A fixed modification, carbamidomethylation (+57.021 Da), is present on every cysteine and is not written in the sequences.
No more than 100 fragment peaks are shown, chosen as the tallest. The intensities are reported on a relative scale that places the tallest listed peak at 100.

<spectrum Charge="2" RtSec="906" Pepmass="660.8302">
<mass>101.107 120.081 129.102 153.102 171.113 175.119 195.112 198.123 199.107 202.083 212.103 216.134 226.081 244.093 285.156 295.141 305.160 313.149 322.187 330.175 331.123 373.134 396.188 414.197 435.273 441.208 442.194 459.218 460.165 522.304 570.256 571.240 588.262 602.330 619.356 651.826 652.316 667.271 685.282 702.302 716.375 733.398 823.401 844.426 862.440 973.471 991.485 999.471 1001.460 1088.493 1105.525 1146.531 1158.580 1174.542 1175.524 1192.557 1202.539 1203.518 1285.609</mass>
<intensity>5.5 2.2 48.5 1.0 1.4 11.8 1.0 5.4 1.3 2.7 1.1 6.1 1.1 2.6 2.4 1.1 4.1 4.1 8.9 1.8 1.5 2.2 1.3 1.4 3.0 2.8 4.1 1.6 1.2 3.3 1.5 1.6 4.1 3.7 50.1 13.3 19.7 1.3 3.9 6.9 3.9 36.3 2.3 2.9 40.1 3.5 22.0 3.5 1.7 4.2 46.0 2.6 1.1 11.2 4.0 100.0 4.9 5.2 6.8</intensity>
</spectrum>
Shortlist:
1) KSNEENPSIFR (0.99)
Elemental formula: C56H89N17O20 | Explained intensity: 85% | Bond coverage: 10 of 10 | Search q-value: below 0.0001 | Taxon: Sordaria macrospora
Peak assignments: y10 1192.557; y5 619.356; y9 1105.525; y7 862.440; y6 733.398; y8 991.485; prec-NH3²⁺ 652.316; prec-H2O²⁺ 651.826; y1 175.119; y10-H2O 1174.542; y2 322.187; b6 702.302; b2 216.134; a1 101.107; b2-H2O 198.123; y9-NH3 1088.493; y2-NH3 305.160; b5 588.262; b3-NH3 313.149; b4-NH3 442.194; y10-NH3 1175.524; b6-NH3 685.282; y6-NH3 716.375; y5-NH3 602.330; y8-H2O 973.471; b9 999.471; y4 522.304; y3 435.273; y7-H2O 844.426; b4-H2O 441.208; int(SN) 202.083; int(NE) 244.093; b10 1146.531; int(NEE) 373.134; imm. F 120.081; b3 330.175; b4 459.218; b5-NH3 571.240; b5-H2O 570.256; int(SNE) 331.123; b2-NH3 199.107; int(SNEE) 460.165; int(NP) 212.103; int(NE-H2O) 226.081

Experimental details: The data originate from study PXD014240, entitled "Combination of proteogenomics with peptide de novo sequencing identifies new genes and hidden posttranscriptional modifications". Biological source: Sordaria macrospora. The sample: strain: R19027 (wild type); genotype: wild type; genome: PRJNA391581; material: mycelium; time: 7 days; medium: BMM liquid medium; method: trypsin digestion, pH 8. Protease used: trypsin.